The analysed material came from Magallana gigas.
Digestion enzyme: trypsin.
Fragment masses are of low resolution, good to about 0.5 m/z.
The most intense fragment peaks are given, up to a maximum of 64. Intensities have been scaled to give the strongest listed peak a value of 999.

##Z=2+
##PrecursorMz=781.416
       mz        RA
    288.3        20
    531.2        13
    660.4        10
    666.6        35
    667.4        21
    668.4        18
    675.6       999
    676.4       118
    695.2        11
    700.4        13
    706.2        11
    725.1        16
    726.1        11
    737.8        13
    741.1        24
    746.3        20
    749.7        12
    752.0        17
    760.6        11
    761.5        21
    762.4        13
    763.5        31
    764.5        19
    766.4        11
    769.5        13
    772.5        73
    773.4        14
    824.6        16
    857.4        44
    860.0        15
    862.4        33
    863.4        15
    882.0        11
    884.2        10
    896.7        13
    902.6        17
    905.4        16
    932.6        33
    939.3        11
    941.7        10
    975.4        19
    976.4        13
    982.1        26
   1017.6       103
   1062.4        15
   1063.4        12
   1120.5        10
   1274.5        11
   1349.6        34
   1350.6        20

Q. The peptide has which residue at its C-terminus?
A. R (arginine).

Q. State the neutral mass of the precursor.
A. The value is 1560.817 Da, the product of (m/z − 1.00728) and 2.

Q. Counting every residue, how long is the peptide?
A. 13 residues long.

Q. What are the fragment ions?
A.
m/z 675.6: y11++
m/z 772.5: precursor-H2O++
m/z 666.6: y11-H2O++
m/z 1349.6: y11
m/z 862.4: y7
m/z 761.5: y6
m/z 1350.6: y11 iso1
m/z 863.4: y7 iso1
m/z 762.4: y6 iso1

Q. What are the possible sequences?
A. IVPNYLTTEQDIR (firm, 99%)

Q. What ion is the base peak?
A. The peak at m/z 675.6 is assigned to y11++, which represents the last 11 residues (PNYLTTEQDIR), charge 2+.